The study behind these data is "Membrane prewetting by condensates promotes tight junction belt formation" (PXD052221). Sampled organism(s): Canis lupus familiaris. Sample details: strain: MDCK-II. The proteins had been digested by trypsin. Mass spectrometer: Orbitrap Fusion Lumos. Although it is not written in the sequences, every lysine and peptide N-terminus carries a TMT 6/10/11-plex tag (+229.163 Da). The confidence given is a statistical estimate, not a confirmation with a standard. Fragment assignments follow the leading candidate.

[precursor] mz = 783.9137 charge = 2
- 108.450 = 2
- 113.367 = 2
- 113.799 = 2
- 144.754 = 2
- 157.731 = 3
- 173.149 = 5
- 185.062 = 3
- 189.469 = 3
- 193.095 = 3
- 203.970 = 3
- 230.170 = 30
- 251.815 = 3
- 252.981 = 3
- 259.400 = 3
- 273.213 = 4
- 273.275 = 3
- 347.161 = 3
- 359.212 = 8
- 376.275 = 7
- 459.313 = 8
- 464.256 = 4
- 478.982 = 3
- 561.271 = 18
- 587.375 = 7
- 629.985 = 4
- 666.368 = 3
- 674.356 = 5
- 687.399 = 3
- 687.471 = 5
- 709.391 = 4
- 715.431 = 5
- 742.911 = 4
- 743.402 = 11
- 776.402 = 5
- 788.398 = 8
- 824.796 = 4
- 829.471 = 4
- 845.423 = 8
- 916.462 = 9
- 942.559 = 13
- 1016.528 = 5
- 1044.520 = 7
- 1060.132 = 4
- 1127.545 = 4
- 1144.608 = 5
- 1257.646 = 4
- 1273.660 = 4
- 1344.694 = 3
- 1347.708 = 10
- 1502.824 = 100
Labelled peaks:
y1+ +K 376.275
b1+ +E 359.212
b3+ +SD 561.271
b4+ +L 674.356
b5+ +N 788.398
b6+ +G 845.423
b7+ +A 916.462
b8+ +Q 1044.520
y2-CH4SO+ 459.313
y3-CH4SO+ 587.375
y5-CH4SO+ 715.431
y6-CH4SO+ 829.471
y7-CH4SO+ 942.559
a8+ 1016.528
cleaved tag 230.170
ID: ESDLNGAQM(+15.99)K, 99%
Modifications: oxidation on M9
Chemical formula: C59[13C]8H113N15[15N]2O23S
Matched intensity: 38%
Source protein: Lamin B1 (LMNB1, A0A8C0PAU8)
Position in protein: 125-134
Measured neutral mass: 1565.813 Da
Order taken from the database: S2-D3